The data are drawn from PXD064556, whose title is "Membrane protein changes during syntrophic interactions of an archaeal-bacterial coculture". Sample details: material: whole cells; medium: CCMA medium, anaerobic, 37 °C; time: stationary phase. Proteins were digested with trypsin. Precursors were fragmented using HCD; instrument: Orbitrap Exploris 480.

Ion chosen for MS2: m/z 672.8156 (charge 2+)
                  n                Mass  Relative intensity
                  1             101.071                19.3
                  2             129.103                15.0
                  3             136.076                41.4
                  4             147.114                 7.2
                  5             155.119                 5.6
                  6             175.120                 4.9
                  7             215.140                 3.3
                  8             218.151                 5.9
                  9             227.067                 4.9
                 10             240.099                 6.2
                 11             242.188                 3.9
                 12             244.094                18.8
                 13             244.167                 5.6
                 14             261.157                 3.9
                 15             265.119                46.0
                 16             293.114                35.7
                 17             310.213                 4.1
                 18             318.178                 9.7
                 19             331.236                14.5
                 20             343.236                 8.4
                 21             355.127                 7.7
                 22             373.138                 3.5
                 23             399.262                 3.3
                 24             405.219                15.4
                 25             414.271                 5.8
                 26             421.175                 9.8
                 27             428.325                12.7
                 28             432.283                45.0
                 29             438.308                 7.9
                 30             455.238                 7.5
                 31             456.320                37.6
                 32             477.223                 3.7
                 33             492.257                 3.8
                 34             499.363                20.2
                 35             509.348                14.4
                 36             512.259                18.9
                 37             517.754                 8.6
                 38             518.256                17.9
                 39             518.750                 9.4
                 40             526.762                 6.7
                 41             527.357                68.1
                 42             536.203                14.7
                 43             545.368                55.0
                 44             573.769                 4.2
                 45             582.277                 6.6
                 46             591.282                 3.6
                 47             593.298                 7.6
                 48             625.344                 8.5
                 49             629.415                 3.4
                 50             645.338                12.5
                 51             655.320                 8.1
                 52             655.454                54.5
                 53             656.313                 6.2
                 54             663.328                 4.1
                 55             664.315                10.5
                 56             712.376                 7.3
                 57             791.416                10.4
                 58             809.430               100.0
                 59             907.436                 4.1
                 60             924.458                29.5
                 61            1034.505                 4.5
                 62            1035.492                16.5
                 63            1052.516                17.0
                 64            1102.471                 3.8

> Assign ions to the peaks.
ion	m/z
y1+	147.11
y2+	261.16
y3+	318.18
y4+	455.24
y5+	512.26
y6+	625.34
y7+	712.38
y8+	809.43
y8++	405.22
y9+	924.46
y10+	1052.52
y10++	526.76
y11++	591.28
b2+	293.11
b3+	421.18
b4+	536.20
y1-H2O+	129.10
y8-H2O+	791.42
y9-NH3+	907.44
y10-H2O+	1034.51
y10-NH3+	1035.49
y10-H2O++	517.75
y11-H2O++	582.28
a2+	265.12
int QD	244.09
int EQD-H2O	355.13
int EQD	373.14
int PSLGH	492.26
Q immonium	101.07
Y immonium	136.08

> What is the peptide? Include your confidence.
YEQDPSLGHGNK 99%